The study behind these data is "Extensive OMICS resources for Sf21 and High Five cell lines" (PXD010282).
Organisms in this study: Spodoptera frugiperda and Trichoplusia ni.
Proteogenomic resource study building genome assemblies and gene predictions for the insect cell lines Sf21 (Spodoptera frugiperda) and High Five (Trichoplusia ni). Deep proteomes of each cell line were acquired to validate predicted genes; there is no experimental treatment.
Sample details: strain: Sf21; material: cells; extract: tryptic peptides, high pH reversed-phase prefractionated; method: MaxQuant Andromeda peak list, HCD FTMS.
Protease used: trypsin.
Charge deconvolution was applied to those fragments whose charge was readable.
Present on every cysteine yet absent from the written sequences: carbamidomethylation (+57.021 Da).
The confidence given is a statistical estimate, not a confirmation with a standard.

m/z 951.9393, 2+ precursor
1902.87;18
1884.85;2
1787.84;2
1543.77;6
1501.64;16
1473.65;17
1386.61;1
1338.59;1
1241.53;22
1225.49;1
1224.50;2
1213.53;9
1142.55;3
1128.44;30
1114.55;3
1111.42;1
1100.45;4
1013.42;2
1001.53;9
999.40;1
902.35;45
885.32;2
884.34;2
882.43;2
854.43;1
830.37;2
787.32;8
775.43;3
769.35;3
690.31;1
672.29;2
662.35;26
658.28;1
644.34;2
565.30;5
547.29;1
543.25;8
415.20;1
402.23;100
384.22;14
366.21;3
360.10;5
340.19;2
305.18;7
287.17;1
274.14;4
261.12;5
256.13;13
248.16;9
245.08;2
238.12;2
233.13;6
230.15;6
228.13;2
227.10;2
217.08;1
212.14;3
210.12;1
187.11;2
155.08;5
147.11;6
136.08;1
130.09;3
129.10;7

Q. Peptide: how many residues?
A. Residues: 17.

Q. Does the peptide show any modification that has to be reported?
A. The answer is no.

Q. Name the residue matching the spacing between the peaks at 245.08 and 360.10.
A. That is a gap of 115.02, so it matches aspartate (D) (residue mass 115.03).

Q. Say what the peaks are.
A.
147.11,y1
248.16,y2
305.18,y3
402.23,y4
565.30,y5
662.35,y6
775.43,y7
1001.53,y9
1543.77,y14
1787.84,y16
245.08,b2
360.10,b3
672.29,b6
787.32,b7
902.35,b8
999.40,b9
1128.44,b10
1241.53,b11
1338.59,b12
1501.64,b13
129.10,y1-H2O
130.09,y1-NH3
230.15,y2-H2O
287.17,y3-H2O
384.22,y4-H2O
547.29,y5-H2O
644.34,y6-H2O
884.34,b8-H2O
885.32,b8-NH3
1111.42,b10-NH3
1224.50,b11-NH3
217.08,a2
1100.45,a10
1213.53,a11
1473.65,a13
1902.87,p
155.08,int(PG)
227.10,int(PE)
233.13,int(PY-CO)
238.12,int(PGT-H2O)
256.13,int(PGT)
261.12,int(PY)
340.19,int(PEI)
415.20,int(PYPG)
136.08,imm Y

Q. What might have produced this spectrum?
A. DEDVGRDDPEIPYPGTK (99%)

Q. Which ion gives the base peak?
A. The peak at m/z 402.23 is assigned to y4, which represents the last 4 residues (PGTK), charge 1+.